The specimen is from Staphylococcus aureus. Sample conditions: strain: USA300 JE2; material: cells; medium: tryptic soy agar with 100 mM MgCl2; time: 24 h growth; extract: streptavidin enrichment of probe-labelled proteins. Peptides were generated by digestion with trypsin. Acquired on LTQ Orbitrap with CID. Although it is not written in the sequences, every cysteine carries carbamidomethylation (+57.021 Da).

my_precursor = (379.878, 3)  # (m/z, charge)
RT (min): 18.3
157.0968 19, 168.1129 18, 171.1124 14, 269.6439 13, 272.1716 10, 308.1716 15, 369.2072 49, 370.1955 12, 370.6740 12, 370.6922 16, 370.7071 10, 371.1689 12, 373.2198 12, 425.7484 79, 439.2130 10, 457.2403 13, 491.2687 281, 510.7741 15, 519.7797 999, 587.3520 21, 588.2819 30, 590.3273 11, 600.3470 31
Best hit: VGMIHGGLTPR
Estimated probability: 0.99
Theoretical neutral mass: 1136.6124 Da | Explained intensity: 91% | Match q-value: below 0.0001 | Protein: DEAD-box ATP-dependent RNA helicase CshB (cshB, A0A6G4Q2H8) | Species: Staphylococcus aureus | Observed mass: 1136.612 Da
Fragment assignments: {"y2": 272.1716, "y3": 373.2198, "y6": 600.3470, "y7 2+": 369.2072, "y8 2+": 425.7484, "y9 2+": 491.2687, "y10 2+": 519.7797, "b2": 157.0968, "b5 2+": 269.6439, "y10-H2O 2+": 510.7741, "internal-GL": 171.1124, "internal-IHG": 308.1716, "internal-GMIH": 439.2130}